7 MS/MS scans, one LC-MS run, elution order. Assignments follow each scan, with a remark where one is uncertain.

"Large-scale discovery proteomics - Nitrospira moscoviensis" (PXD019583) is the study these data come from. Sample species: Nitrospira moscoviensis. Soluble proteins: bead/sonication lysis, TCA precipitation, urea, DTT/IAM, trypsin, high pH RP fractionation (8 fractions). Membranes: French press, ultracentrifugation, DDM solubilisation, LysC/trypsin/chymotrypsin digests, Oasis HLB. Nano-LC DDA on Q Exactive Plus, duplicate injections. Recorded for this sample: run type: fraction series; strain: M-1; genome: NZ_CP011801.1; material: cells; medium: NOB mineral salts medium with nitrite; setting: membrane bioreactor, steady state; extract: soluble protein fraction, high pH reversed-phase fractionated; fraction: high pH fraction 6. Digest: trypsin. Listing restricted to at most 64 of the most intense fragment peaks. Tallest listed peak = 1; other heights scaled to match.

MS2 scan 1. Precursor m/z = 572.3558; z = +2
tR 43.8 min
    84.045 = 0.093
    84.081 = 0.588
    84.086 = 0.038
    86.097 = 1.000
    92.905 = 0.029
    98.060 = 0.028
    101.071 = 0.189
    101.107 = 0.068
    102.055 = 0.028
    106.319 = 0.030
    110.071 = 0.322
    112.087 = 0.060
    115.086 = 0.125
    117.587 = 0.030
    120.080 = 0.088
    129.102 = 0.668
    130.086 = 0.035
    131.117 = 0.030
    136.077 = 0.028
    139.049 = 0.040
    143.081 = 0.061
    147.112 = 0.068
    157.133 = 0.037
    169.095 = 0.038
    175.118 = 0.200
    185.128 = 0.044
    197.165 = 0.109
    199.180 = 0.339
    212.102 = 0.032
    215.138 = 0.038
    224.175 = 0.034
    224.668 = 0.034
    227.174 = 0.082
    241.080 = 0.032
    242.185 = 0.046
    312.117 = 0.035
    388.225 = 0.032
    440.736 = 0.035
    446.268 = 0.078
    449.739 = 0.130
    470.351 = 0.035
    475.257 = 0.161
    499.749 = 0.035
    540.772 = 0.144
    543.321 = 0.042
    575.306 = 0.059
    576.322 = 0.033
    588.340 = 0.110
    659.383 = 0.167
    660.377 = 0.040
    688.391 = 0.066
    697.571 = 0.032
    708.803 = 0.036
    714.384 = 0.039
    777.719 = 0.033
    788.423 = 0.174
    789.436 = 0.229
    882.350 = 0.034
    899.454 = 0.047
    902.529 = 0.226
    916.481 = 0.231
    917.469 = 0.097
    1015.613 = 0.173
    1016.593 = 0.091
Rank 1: KLLTLEGTLR - 99%
Formula: C51H94N14O15
Precursor error: -4.6 ppm
Intensity explained: 40%
Protein: Methylated-DNA--protein-cysteine methyltransferase (ogt, A0A0K2GK77)
Ions assigned: 175.118 is y1 +R, 446.268 is y4 +GTL, 575.306 is y5 +E, 688.391 is y6 +L, 789.436 is y7 +T, 902.529 is y8 +L, 1015.613 is y9 +L, 242.185 is b2 +KL, 224.175 is b2-H2O, 101.107 is a1, 84.045 is imm E-H2O, 84.081 is imm K-NH3, 86.097 is imm L/I, 102.055 is imm E, 112.087 is imm R-NH3
Likely interfering peptide: IIQEALSNVR (2+), giving 227.174 is b2, 388.225 is y3, 475.257 is y4, 588.340 is y5, 788.423 is y7, 916.481 is y8

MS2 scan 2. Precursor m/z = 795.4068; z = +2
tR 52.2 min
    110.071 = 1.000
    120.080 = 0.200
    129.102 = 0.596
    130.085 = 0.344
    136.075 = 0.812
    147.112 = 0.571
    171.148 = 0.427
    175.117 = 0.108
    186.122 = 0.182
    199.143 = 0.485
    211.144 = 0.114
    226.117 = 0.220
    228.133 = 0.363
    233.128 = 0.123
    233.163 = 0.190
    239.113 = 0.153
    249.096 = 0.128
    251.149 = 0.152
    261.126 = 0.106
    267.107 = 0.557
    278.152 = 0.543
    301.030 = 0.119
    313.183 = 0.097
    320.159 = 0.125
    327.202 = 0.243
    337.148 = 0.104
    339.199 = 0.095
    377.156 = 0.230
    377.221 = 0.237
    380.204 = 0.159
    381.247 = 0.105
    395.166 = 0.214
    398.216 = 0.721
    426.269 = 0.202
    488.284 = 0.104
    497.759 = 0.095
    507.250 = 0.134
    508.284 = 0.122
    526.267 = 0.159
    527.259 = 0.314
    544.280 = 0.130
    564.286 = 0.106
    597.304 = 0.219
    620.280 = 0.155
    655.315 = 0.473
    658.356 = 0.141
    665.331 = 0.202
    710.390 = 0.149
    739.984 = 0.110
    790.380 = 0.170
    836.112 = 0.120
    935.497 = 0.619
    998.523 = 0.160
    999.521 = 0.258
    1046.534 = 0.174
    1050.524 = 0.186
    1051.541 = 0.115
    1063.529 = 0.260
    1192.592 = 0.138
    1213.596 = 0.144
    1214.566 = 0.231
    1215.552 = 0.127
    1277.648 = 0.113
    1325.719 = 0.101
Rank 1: FLHEQPQLGYVMK - 99%
Formula: C74H112N18O19S
Precursor error: -5.1 ppm
Intensity explained: 65%
Protein: Glycosyltransferase 2-like domain-containing protein (NITMOv2_3506, A0A0K2GG16)
Ions assigned: 147.112 is y1 +K, 278.152 is y2 +M, 377.221 is y3 +V, 597.304 is y5 +GY, 710.390 is y6 +L, 935.497 is y8 +PQ, 1192.592 is y10 +EQ, 665.331 is y11(2+) +H, 398.216 is b3 +FLH, 527.259 is b4 +E, 655.315 is b5 +Q, 1050.524 is b9, 1213.596 is b10 +Y, 129.102 is y1-H2O, 130.085 is y1-NH3, 261.126 is y2-NH3, 1046.534 is y9-NH3, 380.204 is b3-H2O, 233.163 is a2, 226.117 is internal-QP, 239.113 is internal-HE-CO, 249.096 is internal-HE-H2O, 251.149 is internal-LH, 267.107 is internal-HE, 320.159 is internal-GYV, 339.199 is internal-PQL, 377.156 is internal-HEQ-H2O, 395.166 is internal-HEQ, 658.356 is internal-PQLGYV, 110.071 is imm H, 120.080 is imm F, 136.075 is imm Y

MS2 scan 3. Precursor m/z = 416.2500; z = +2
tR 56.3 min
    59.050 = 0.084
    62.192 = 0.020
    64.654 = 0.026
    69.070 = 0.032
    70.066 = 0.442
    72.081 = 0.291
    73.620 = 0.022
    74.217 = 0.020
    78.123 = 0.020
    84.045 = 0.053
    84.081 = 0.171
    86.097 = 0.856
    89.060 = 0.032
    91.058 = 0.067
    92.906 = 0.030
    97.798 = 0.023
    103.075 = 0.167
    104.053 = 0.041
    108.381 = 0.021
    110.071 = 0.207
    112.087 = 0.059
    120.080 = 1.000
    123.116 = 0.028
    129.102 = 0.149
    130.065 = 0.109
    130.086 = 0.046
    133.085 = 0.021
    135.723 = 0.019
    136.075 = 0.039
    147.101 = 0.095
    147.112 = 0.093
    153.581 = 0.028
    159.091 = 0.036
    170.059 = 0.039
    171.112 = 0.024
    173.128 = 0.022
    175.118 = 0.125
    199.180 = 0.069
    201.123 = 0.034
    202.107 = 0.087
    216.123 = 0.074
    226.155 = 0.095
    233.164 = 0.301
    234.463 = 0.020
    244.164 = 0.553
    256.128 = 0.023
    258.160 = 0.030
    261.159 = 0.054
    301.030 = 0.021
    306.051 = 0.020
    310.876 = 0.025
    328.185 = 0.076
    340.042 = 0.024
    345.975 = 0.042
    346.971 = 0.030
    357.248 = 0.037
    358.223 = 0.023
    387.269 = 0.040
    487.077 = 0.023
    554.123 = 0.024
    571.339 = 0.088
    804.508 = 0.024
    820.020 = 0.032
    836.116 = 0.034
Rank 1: FLVDIPK - 90%
Formula: C41H66N8O10
Precursor error: -5.7 ppm
Intensity explained: 66%
Protein: Hemoglobin-like protein HbN (Modular protein) (Modular protein) (NITMOv2_4131, A0A0K2GHS1)
Ions assigned: 147.112 is y1 +K, 244.164 is y2 +P, 357.248 is y3 +I, 571.339 is y5 +VD, 261.159 is b2 +FL, 129.102 is y1-H2O, 130.086 is y1-NH3, 226.155 is y2-H2O, 233.164 is a2, 328.185 is internal-LVD, 70.066 is imm P, 72.081 is imm V, 84.081 is imm K-NH3, 86.097 is imm L/I, 120.080 is imm F

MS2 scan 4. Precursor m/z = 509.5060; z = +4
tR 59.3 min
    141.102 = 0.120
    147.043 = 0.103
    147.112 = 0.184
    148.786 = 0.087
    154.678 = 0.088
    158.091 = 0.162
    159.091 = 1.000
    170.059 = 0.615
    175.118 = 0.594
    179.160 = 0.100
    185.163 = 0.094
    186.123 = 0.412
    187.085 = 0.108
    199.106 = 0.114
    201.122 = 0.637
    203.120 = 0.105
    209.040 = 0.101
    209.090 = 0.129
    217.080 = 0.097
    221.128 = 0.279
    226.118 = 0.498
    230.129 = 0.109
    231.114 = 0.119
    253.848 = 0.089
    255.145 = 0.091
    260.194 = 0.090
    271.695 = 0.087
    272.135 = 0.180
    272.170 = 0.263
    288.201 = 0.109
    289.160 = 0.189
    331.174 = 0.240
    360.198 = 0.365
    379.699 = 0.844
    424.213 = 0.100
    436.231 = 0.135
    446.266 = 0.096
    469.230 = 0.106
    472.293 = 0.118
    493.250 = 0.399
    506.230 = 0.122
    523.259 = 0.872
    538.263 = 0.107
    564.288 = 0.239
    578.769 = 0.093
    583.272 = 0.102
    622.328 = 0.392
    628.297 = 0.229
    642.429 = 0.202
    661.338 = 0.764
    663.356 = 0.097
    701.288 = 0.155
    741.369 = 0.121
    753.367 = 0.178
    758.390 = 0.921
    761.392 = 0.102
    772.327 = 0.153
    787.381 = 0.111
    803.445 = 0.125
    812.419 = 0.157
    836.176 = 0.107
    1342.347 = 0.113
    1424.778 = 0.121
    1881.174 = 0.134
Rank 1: WTFDKDEINKPPAGFGGR - 90%
Formula: C93H135N25O27
Precursor error: -0.5 ppm
Intensity explained: 42%
Protein: 3-keto-disaccharide hydrolase domain-containing protein (NITMOv2_3573, A0A0K2GG87)
Ions assigned: 175.118 is y1 +R, 289.160 is y3 +GG, 436.231 is y4 +F, 493.250 is y5 +G, 564.288 is y6 +A, 661.338 is y7 +P, 331.174 is y7(2+), 758.390 is y8 +P, 379.699 is y8(2+), 158.091 is y1-NH3, 272.135 is y3-NH3, 741.369 is y8-NH3, 226.118 is internal-PAG, 159.091 is imm W
Likely interfering peptide: M[Oxidation]KDYFAMVYANR (3+), giving 360.198 is y3, 523.259 is y4, 622.328 is y5, 701.288 is b5, 753.367 is y6, 772.327 is b6

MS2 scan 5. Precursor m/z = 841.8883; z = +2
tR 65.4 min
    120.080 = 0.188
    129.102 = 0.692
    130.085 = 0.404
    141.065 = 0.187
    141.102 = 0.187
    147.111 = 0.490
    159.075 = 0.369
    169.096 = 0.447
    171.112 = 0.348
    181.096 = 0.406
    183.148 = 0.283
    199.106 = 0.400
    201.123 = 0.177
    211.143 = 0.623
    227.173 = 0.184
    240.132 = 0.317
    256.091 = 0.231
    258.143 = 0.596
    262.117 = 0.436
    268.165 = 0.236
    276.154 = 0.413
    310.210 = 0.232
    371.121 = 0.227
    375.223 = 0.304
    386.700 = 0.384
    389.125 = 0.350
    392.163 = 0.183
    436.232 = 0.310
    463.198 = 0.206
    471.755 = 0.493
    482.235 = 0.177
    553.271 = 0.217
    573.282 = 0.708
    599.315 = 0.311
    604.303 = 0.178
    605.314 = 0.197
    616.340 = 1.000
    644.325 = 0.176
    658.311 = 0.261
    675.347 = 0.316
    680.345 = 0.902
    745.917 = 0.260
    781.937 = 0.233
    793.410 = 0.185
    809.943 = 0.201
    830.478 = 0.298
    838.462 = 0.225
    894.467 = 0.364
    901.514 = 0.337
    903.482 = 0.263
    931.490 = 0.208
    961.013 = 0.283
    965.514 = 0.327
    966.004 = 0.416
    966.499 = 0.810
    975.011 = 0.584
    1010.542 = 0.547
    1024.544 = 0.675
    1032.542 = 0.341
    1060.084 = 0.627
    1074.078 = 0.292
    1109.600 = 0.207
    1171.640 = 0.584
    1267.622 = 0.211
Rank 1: GTDDPTMATLPFM[Oxidation]AAK - 90%
Formula: C72H115N17O25S2
Precursor error: -4.2 ppm
Intensity explained: 32%
Protein: Uncharacterized protein (NITMOv2_3952, A0A0K2GI95)
Ions assigned: 147.111 is y1 +K, 680.345 is y6, 793.410 is y7 +L, 894.467 is y8 +T, 965.514 is y9 +A, 599.315 is y11(2+) +TM, 159.075 is b2 +GT, 389.125 is b4 +DD, 129.102 is y1-H2O, 130.085 is y1-NH3, 201.123 is y2-NH3, 616.340 is y6-CH4SO, 830.478 is y8-CH4SO, 901.514 is y9-CH4SO, 1032.542 is y10-CH4SO, 141.065 is b2-H2O, 256.091 is b3-H2O, 371.121 is b4-H2O, 120.080 is imm F

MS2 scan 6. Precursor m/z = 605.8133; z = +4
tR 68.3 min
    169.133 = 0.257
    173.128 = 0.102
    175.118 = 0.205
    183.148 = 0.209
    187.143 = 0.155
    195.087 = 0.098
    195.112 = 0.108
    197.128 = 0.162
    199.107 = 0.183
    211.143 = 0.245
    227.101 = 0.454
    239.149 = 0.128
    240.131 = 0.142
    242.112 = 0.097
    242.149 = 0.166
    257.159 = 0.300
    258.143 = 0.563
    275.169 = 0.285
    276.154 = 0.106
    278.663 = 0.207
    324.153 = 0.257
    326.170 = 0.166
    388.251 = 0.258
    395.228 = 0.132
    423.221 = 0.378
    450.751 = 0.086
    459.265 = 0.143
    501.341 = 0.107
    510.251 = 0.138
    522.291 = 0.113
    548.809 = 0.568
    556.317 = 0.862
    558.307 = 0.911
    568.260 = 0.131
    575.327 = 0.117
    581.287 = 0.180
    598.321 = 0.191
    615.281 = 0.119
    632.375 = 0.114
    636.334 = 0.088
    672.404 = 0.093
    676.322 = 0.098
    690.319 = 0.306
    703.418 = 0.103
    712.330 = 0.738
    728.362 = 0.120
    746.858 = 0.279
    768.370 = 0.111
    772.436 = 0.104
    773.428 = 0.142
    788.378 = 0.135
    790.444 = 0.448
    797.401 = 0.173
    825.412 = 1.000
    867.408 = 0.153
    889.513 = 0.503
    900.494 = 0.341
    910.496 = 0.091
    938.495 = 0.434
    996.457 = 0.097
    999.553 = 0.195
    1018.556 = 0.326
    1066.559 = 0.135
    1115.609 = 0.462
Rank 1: HGDGAVTDRPEPFLTASIPGIGGR - 90%
Formula: C105H166N32O34
Precursor error: -0.1 ppm
Intensity explained: 20%
Protein: tRNA pseudouridine synthase D (truD, A0A0K2G7H7)
Ions assigned: 175.118 is y1 +R, 459.265 is y5, 556.317 is y6 +P, 278.663 is y6(2+), 195.087 is b2 +HG, 568.260 is b11(2+), 690.319 is b13(2+) +PF, 746.858 is b14(2+) +L, 910.496 is y10-H2O, 1018.556 is y20-H2O(2+), 788.378 is b15-H2O(2+), 867.408 is b17-H2O(2+), 324.153 is internal-PEP

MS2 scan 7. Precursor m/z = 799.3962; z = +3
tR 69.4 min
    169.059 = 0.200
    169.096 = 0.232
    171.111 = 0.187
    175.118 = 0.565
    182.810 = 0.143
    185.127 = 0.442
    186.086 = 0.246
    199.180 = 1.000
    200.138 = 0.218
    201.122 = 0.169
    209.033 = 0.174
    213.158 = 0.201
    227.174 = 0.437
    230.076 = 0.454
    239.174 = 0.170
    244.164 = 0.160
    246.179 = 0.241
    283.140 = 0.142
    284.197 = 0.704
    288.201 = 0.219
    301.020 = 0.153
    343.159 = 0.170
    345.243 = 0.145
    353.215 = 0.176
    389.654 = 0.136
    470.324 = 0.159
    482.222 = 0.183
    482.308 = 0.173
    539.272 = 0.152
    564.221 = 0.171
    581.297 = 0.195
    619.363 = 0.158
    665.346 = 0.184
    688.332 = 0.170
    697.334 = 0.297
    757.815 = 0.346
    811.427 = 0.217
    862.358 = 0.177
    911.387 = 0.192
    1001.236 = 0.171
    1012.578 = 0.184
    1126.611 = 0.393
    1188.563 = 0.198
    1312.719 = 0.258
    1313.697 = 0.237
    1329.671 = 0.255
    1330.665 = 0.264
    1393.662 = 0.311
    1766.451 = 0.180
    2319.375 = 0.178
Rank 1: LLGVDNLYDPANMDM[Oxidation]VHHVVK - 45% or LLGVDNLYDPANM[Oxidation]DMVHHVVK - 45%
These differ only in where the modification sits.
Protein: Protein translocase subunit SecA (secA, A0A0K2G7Q5)
Ions assigned for the leading candidate: 246.179 is y2 +VK, 345.243 is y3 +V, 482.308 is y4 +H, 619.363 is y5 +H, 1393.662 is y12, 697.334 is y12(2+), 227.174 is b2 +LL, 284.197 is b3 +G, 1329.671 is y12-CH4SO, 688.332 is y12-H2O(2+), 199.180 is a2, 283.140 is internal-PAN, 343.159 is internal-DNL, 1330.665 is y12-CH4SO+i